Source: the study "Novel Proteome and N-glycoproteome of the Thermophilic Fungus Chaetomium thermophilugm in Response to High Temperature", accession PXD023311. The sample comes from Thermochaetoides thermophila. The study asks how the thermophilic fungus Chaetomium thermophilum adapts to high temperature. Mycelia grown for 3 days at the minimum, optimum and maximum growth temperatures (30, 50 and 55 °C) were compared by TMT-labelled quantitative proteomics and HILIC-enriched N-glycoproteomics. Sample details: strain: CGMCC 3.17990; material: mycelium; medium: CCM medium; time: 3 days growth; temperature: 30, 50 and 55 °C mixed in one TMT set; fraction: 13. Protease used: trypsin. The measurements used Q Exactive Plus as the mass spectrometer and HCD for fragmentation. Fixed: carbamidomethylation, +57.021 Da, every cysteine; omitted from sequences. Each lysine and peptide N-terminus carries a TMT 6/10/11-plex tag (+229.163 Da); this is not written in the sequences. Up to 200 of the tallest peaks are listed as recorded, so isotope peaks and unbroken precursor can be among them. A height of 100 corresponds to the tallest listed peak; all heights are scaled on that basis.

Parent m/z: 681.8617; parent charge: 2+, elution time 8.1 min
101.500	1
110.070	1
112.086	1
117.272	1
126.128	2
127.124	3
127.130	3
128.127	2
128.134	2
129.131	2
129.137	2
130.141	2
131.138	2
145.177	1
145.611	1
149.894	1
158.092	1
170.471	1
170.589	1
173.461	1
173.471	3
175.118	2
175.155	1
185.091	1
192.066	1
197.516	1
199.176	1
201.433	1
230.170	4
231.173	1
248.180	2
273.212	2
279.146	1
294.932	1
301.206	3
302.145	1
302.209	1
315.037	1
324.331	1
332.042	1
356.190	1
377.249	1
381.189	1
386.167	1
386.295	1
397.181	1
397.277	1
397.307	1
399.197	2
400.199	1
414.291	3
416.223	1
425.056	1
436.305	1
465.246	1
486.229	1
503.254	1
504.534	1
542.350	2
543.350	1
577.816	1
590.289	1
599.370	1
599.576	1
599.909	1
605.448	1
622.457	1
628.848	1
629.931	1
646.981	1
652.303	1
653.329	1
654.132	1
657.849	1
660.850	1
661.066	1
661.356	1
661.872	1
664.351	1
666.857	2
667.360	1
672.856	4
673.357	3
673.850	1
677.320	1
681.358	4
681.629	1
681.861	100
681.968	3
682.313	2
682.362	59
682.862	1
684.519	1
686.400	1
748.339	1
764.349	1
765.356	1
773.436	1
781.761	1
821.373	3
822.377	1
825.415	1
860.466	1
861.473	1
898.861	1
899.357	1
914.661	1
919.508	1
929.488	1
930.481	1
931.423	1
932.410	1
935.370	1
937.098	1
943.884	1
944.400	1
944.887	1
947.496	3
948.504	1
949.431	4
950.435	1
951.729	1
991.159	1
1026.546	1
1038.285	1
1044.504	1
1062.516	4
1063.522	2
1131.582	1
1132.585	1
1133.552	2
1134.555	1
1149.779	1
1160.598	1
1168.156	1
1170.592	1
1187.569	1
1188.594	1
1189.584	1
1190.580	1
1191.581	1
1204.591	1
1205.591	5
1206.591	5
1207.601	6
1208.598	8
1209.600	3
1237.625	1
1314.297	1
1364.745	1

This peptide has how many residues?
The peptide has 12 residues.

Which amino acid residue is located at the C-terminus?
R (arginine).

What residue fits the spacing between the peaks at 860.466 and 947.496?
The peaks are 87.030 apart, matching serine (S) with residue mass 87.032.

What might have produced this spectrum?
ALQGSSSSPSGR
Certainty: high

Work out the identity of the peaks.
112.086: immonium R-NH3, 126.128: tag reporter, 127.124: tag reporter, 127.130: tag reporter, 128.127: tag reporter, 128.134: tag reporter, 129.131: tag reporter, 129.137: tag reporter, 130.141: tag reporter, 131.138: tag reporter, 158.092: y(1)-NH3, 175.118: y(1), 185.091: SP internal, 230.170: intact tag, 231.173: intact tag isotope, 273.212: a(1), 301.206: b(1), 302.145: y(3)-NH3, 302.209: b(1) isotope, 386.295: a(2), 399.197: y(4)-NH3, 400.199: y(4)-NH3 isotope, 414.291: b(2), 416.223: y(4), 486.229: y(5)-NH3, 503.254: y(5), 542.350: b(3), 543.350: b(3) isotope, 590.289: y(6), 599.370: b(4), 672.856: prec-H2O++, 673.357: prec-H2O++ isotope, 677.320: y(7), 681.861: prec++, 682.362: prec++ isotope, 682.862: prec++ 2nd isotope, 686.400: b(5), 764.349: y(8), 765.356: y(8) isotope, 773.436: b(6), 821.373: y(9), 822.377: y(9) isotope, 860.466: b(7), 861.473: b(7) isotope, 919.508: a(8), 929.488: b(8)-H2O, 931.423: y(10)-H2O, 932.410: y(10)-NH3, 947.496: b(8), 948.504: b(8) isotope, 949.431: y(10), 950.435: y(10) isotope, 1026.546: b(9)-H2O, 1044.504: y(11)-H2O, 1062.516: y(11), 1063.522: y(11) isotope, 1131.582: b(10), 1132.585: b(10) isotope, 1170.592: b(11)-H2O, 1188.594: b(11)

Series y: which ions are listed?
y1, y4, y5, y6, y7, y8, y9, y10 and y11.

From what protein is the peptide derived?
SH3 domain-containing protein (CTHT_0070760, G0SFG8, Chaetomium thermophilum), residues 171 to 182.

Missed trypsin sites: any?
No missed cleavages.

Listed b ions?
b1, b2, b3, b4, b5, b6, b7, b8, b10 and b11.